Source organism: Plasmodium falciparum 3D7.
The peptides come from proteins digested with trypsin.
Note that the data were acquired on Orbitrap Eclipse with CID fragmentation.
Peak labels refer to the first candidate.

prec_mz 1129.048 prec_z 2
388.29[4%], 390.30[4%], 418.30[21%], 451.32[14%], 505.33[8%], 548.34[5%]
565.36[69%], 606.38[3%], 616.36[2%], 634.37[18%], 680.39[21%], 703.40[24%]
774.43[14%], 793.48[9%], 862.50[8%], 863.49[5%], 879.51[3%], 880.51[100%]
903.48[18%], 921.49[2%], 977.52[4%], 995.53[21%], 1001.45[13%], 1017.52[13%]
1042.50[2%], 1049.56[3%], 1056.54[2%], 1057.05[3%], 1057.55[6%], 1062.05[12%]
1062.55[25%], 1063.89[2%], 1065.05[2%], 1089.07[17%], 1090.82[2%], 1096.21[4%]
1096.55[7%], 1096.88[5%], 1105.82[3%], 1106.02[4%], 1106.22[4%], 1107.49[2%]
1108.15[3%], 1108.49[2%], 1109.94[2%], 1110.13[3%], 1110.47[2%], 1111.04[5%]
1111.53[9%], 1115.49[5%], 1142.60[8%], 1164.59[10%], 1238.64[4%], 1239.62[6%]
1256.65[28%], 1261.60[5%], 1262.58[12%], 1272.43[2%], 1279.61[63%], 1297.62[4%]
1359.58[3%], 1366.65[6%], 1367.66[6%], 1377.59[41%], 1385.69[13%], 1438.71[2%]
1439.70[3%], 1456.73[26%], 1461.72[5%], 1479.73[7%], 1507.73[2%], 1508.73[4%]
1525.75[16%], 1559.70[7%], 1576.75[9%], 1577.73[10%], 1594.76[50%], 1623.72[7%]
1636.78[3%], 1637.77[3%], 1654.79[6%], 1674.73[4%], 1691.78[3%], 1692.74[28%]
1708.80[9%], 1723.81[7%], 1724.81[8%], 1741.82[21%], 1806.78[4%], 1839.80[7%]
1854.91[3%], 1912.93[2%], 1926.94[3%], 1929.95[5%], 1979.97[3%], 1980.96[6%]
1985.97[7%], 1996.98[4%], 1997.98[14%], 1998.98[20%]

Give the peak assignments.
451.32 = y(1), 565.36 = y(2), 680.39 = y(3), 793.48 = y(4), 880.51 = y(5), 995.53 = y(6), 1142.60 = y(7), 1256.65 = y(8), 1385.69 = y(9), 1456.73 = y(10), 1623.72 = y(11), 1839.80 = y(13), 418.30 = b(1), 505.33 = b(2), 634.37 = b(3), 1001.45 = b(6), 1115.49 = b(7), 1377.59 = b(9), 1692.74 = b(12), 1806.78 = b(13), 548.34 = y(2)-17, 862.50 = y(5)-18, 863.49 = y(5)-17, 977.52 = y(6)-18, 1238.64 = y(8)-18, 1239.62 = y(8)-17, 1438.71 = y(10)-18, 1439.70 = y(10)-17, 1525.75 = y(11)-98, 1654.79 = y(12)-98, 1741.82 = y(13)-98, 616.36 = b(3)-18, 703.40 = b(4)-98, 774.43 = b(5)-98, 903.48 = b(6)-98, 1017.52 = b(7)-98, 1164.59 = b(8)-98, 1279.61 = b(9)-98, 1359.58 = b(9)-18, 1366.65 = b(10)-98, 1479.73 = b(11)-98, 1559.70 = b(11)-18, 1594.76 = b(12)-98, 1674.73 = b(12)-18, 1708.80 = b(13)-98, 390.30 = a(1), 606.38 = a(3)

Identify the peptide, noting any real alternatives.
- [TMTpro]-LSES[Phospho]AENFDSLDNK[TMTpro] - high, 99%

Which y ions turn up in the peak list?
y1, y2, y3, y4, y5, y6, y7, y8, y9, y10, y11 and y13.

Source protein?
26S proteasome regulatory subunit RPN7, putative (PF3D7_1129200, Q8II71), residues 92 to 105.

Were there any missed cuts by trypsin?
Count: 0.

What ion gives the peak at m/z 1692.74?
The annotation at m/z 1692.74 is b(12), which stands for the first 12 residues (LSESAENFDSLD), charge 1+.